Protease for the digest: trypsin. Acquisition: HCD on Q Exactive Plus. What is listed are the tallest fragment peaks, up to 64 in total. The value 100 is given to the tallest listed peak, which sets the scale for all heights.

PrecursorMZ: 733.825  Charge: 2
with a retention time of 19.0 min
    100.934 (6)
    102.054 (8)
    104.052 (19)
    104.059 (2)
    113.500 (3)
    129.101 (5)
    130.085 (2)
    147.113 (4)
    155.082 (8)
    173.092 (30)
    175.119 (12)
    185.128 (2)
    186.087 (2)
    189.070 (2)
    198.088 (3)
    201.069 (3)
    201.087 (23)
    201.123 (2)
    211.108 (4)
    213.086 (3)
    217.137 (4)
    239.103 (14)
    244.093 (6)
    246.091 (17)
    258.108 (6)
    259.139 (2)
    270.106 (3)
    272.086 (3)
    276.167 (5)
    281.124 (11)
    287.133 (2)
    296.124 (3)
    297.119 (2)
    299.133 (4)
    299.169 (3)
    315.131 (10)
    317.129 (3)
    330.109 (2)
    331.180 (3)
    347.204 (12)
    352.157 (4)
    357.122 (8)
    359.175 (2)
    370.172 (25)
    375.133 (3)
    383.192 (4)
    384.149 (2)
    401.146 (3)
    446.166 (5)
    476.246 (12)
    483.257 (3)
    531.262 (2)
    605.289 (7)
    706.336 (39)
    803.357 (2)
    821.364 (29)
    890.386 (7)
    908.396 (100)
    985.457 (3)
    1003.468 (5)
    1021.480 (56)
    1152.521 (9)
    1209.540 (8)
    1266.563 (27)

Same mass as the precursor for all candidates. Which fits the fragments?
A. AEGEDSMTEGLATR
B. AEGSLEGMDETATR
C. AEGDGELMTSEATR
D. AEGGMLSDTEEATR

Chosen: D (AEGGMLSDTEEATR).

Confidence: 99%
Peak annotations: 102.05 -> imm(E); 104.05 -> imm(M); 173.09 -> a2; 175.12 -> y1; 189.07 -> internal-GM; 201.09 -> b2; 201.12 -> internal-LS; 244.09 -> internal-EGG; 246.09 -> internal-GGM; 258.11 -> b3; 259.14 -> y2-NH3; 276.17 -> y2; 287.13 -> a4; 297.12 -> b4-H2O; 315.13 -> b4; 347.20 -> y3; 359.18 -> internal-GGML; 375.13 -> internal-EGGM; 446.17 -> b5; 476.25 -> y4; 605.29 -> y5; 706.34 -> y6; 803.36 -> y7-H2O; 821.36 -> y7; 890.39 -> y8-H2O; 908.40 -> y8; 1003.47 -> y9-H2O; 1021.48 -> y9; 1152.52 -> y10; 1209.54 -> y11; 1266.56 -> y12